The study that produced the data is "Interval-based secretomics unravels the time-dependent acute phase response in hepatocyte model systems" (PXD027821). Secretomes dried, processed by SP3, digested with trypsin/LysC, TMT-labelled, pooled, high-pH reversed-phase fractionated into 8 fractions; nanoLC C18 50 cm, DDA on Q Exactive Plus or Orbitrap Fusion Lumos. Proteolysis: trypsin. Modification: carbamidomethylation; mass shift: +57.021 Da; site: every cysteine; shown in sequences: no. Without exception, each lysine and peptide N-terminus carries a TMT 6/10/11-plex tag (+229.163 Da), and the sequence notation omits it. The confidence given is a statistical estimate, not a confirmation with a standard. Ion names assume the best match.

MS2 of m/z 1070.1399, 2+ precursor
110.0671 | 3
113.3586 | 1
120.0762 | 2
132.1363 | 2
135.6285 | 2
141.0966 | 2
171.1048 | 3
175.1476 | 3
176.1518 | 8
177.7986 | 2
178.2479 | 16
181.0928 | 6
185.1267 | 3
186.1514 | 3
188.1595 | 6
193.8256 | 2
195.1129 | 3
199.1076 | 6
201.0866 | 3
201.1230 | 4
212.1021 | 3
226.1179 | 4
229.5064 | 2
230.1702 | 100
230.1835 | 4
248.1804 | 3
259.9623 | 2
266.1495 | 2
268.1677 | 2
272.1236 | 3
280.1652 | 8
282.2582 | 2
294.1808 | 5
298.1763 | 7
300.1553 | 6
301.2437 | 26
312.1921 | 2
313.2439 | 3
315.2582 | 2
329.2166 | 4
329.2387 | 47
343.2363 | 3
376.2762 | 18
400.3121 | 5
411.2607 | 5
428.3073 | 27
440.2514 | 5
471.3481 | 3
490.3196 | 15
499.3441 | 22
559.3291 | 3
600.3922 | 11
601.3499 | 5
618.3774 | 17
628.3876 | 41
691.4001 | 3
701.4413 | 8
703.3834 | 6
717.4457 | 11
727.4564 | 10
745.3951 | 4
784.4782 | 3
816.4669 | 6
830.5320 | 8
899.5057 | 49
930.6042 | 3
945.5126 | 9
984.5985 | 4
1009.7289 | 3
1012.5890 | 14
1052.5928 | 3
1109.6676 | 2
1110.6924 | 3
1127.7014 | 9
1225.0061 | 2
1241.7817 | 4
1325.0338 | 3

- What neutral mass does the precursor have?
  With 1.00728 as the proton mass, (m/z − 1.00728) × 2 = 2138.265 Da.

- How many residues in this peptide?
  Residue count: 16.

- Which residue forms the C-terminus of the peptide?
  Lysine, K.

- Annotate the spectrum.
  m/z 376.2762: y1
m/z 490.3196: y2
m/z 618.3774: y3
m/z 717.4457: y4
m/z 830.5320: y5
m/z 1127.7014: y8
m/z 329.2387: b1
m/z 428.3073: b2
m/z 499.3441: b3
m/z 628.3876: b4
m/z 727.4564: b5
m/z 784.4782: b6
m/z 899.5057: b7
m/z 1012.5890: b8
m/z 601.3499: y3-NH3
m/z 301.2437: a1
m/z 400.3121: a2
m/z 471.3481: a3
m/z 600.3922: a4
m/z 984.5985: a8
m/z 199.1076: int PT
m/z 201.0866: int AE
m/z 201.1230: int TV
m/z 272.1236: int VGD
m/z 280.1652: int PTV-H2O
m/z 294.1808: int IPT-H2O
m/z 298.1763: int PTV
m/z 300.1553: int VAE
m/z 312.1921: int IPT
m/z 411.2607: int IPTV
m/z 230.1702: intact tag

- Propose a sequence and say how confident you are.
  VVAEVGDIPTVLVQNK (prob. 0.99)

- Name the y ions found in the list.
  y1, y2, y3, y4, y5 and y8.

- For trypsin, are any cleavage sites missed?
  There are none.